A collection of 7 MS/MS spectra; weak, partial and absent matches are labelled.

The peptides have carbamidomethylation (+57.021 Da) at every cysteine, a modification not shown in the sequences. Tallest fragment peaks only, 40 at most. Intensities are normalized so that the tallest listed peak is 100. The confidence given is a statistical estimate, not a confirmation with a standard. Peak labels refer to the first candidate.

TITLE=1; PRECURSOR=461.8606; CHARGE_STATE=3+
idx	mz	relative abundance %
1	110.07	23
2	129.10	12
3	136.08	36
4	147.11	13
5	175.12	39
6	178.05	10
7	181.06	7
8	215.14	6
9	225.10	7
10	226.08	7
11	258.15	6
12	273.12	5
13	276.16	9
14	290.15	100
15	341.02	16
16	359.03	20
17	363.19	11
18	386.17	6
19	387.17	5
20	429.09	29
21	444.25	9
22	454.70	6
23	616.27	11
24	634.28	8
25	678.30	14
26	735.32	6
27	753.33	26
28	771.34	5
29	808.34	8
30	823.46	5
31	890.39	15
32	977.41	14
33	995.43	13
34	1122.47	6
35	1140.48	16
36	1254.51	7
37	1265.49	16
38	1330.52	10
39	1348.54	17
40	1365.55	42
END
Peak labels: none
Suggested sequence: unidentified
Measured neutral mass: 1382.560 Da

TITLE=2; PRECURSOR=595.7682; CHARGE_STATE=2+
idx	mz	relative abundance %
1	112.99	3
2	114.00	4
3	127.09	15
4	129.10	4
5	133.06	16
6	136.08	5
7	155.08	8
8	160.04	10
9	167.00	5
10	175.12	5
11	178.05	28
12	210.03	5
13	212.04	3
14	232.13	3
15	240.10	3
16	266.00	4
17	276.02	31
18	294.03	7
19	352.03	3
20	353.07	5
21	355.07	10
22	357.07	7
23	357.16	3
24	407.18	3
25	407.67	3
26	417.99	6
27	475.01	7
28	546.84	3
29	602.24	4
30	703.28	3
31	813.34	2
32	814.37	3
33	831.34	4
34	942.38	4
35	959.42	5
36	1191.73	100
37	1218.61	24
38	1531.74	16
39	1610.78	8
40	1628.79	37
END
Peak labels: {"y1": 133.06, "y2": 232.13, "b3": 357.16, "b5": 602.24, "b6": 703.28, "b7-H2O": 813.34, "b7": 831.34, "b8-NH3": 942.38, "b8": 959.42}
Suggested sequence: MPQMNTQQVN
Chance of being right: 90%
Alternative assignments: none
Mods: none | Molecular formula: C47H79N15O17S2 | Theoretical neutral mass: 1189.5220 Da | Precursor error: -0.1 ppm | Measured neutral mass: 1189.522 Da | Specificity: one end was not made by the enzyme

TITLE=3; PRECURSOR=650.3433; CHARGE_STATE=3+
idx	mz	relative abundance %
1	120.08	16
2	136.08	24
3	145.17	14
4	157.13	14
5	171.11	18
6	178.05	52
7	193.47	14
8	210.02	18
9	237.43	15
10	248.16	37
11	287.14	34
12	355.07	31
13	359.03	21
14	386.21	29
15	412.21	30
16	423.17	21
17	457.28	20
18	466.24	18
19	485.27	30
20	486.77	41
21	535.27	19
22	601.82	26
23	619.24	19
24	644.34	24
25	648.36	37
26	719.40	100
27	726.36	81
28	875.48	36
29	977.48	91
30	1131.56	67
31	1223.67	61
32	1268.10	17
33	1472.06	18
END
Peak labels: {"immonium Y": 136.08, "b2": 171.11, "y2": 248.16, "b8++": 412.21, "b5": 466.24, "y10++": 486.77, "y5": 535.27, "parent-H2O+++": 644.34, "y6": 648.36, "y7": 719.40, "b7": 726.36, "y9": 875.48, "b10": 977.48, "b12": 1131.56, "y13": 1223.67}
Suggested sequence: VAGTHPYPPGPGVALTADTK
Chance of being right: 99%
Alternative assignments: none
Mods: none | Molecular formula: C88H137N23O27 | Theoretical neutral mass: 1948.0054 Da | Precursor error: +1.4 ppm | Measured neutral mass: 1948.008 Da | Specificity: one end was not made by the enzyme

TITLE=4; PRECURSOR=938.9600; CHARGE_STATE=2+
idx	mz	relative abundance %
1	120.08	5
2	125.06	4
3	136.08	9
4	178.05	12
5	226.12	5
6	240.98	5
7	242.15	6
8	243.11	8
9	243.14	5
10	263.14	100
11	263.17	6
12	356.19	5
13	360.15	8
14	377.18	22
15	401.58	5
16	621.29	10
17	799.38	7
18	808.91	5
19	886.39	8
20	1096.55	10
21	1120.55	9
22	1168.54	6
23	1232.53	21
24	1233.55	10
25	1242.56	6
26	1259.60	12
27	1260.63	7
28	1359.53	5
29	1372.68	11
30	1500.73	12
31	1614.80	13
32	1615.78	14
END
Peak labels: {"immonium F": 120.08, "immonium Y": 136.08, "internal IQ": 242.15, "internal QN": 243.11, "internal NK": 243.14, "y2": 263.14, "internal IQN": 356.19, "y3-NH3": 360.15, "y3": 377.18, "b11-H2O++": 621.29, "b14-NH3++": 799.38, "b8": 886.39, "b10": 1096.55, "b11-NH3": 1242.56, "b11": 1259.60, "b12": 1372.68, "b13": 1500.73, "b14": 1614.80}
Suggested sequence: EQNKPDSSPLYIQNPF
Chance of being right: 85%
Alternative assignments: none
Mods: none | Molecular formula: C84H125N21O28 | Theoretical neutral mass: 1875.9003 Da | Precursor error: +2.7 ppm | Measured neutral mass: 1875.905 Da | Specificity: one end was not made by the enzyme

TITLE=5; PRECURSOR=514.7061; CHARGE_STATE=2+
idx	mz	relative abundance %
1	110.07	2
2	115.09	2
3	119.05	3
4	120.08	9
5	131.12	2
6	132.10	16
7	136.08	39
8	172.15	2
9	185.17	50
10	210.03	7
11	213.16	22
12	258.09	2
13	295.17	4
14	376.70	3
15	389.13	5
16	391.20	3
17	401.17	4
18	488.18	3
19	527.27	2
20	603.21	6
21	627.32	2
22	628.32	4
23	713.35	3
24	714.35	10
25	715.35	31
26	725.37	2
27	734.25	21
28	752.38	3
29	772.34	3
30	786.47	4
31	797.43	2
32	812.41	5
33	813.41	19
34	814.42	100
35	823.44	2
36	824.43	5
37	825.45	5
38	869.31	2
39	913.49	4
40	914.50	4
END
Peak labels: {"y1": 132.10, "immonium Y": 136.08, "y2": 295.17, "b3": 389.13, "internal PCTE": 488.18, "internal PCTED": 603.21, "b6": 734.25}
Suggested sequence: MPCTEDYL
Chance of being right: 45%
Alternative assignments: none
Measured neutral mass: 1027.398 Da

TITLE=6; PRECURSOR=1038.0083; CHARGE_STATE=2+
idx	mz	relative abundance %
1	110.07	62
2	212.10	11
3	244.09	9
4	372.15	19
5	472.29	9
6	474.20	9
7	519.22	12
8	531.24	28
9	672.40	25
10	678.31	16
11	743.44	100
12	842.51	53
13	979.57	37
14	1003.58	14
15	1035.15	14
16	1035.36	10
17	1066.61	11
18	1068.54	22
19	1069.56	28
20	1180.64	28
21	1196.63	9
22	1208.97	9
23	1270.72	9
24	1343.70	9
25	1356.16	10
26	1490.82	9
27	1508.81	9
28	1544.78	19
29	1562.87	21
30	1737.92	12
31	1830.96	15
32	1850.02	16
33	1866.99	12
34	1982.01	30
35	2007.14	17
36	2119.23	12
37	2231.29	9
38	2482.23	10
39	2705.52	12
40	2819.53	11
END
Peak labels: {"y5": 531.24, "y6": 678.31, "y10": 1068.54, "y11": 1196.63, "y12": 1343.70, "b13": 1544.78, "y16": 1830.96}
Suggested sequence: EDSWTLFKPPPVFPVDNS
Chance of being right: 90%
Alternative assignments: none
Mods: none | Molecular formula: C98H139N21O29 | Theoretical neutral mass: 2074.0048 Da | Precursor error: -1.3 ppm | Measured neutral mass: 2074.002 Da | Specificity: one end was not made by the enzyme

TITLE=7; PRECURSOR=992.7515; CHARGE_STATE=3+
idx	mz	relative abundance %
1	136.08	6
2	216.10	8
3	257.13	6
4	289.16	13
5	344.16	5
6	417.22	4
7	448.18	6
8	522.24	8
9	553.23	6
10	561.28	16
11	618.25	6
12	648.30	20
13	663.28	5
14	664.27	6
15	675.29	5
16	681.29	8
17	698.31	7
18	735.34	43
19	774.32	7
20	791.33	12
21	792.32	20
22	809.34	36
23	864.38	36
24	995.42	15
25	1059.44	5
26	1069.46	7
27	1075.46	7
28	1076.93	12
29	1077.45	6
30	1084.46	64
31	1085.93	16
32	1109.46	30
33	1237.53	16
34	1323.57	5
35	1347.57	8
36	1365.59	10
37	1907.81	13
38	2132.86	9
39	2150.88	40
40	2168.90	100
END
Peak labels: {"immonium Y": 136.08, "b2": 216.10, "internal QQ": 257.13, "y3": 289.16, "internal SQQ": 344.16, "y4": 417.22, "b4-H2O": 448.18, "b5": 553.23, "y6": 561.28, "internal PYNN[+0.9840]Q": 618.25, "y7": 648.30, "b6-H2O": 663.28, "b6-NH3": 664.27, "b6": 681.29, "y8": 735.34, "b7-H2O": 791.33, "b7-NH3": 792.32, "b7": 809.34, "y9": 864.38, "y10": 995.42, "b9": 1069.46, "y20-H2O++": 1075.46, "y20++": 1084.46, "y11": 1109.46, "y12": 1237.53, "y13-H2O": 1347.57, "y13": 1365.59, "y18": 1907.81, "y20-NH3": 2150.88}
Suggested sequence: QSSYSQQPYNN[+0.9840]QGQQQNMESSGSQGGR
Chance of being right: 50%
Alternative assignments: QSSYSQQPYN[+0.9840]NQGQQQNMESSGSQGGR [40%]; QSSYSQQPYNNQ[+0.9840]GQQQNMESSGSQGGR [5%]
Localization is not certain.
Measured neutral mass: 2975.233 Da

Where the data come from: Sample species: Homo sapiens. The study asks how the ubiquitin ligase adaptor SPOP modifies ZMYND8 in clear cell renal cell carcinoma and drives mTOR inhibitor resistance. For this dataset, tagged ZMYND8 was co-expressed with ubiquitin and SPOP in 293T cells and immunopurified (anti-HA or anti-Flag) to map ubiquitination sites. Digestion was done with trypsin. Measured on LTQ Orbitrap Elite. These are deconvoluted peaks, so an ion of higher charge, the precursor included, can appear at its 1+ m/z.